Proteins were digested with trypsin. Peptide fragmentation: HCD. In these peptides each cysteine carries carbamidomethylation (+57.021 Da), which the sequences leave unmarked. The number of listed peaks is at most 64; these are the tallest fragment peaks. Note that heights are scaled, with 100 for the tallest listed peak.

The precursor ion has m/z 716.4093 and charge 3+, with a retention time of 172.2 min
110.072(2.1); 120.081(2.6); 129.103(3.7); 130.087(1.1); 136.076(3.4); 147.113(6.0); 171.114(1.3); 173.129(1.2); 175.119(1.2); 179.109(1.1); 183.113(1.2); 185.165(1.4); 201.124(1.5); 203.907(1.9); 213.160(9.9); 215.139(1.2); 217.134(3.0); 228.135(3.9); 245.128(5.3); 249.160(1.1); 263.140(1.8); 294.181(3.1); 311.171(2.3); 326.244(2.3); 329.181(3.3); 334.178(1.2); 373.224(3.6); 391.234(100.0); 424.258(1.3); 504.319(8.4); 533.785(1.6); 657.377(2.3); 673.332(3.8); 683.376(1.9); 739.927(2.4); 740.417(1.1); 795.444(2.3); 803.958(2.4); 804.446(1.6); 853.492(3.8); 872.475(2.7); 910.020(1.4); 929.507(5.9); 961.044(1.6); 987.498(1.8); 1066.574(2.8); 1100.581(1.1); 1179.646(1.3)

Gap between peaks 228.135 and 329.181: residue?
The residue matching the gap of 101.046 is threonine (T), residue mass 101.048.

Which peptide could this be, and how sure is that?
LNTLVQISVIHPVEQSLTR
P(correct): 99%
Next best: nothing close

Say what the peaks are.
Imm-H at 110.072, y1 at 175.119, b2 at 228.135, b3-H2O at 311.171, b3 at 329.181, b4-H2O at 424.258, y9²⁺ at 533.785, y12²⁺ at 683.376, y13²⁺ at 739.927, y14-NH3²⁺ at 795.444, y14²⁺ at 803.958, y15²⁺ at 853.492, y16²⁺ at 910.020, y8 at 929.507, y9 at 1066.574, y10 at 1179.646
Further peaks fit a co-eluting peptide: VAYLDPLELSEGK [z=2] - y1 at 147.113, b2 at 171.114, b3 at 334.178, y8 at 872.475, y9 at 987.498, y10 at 1100.581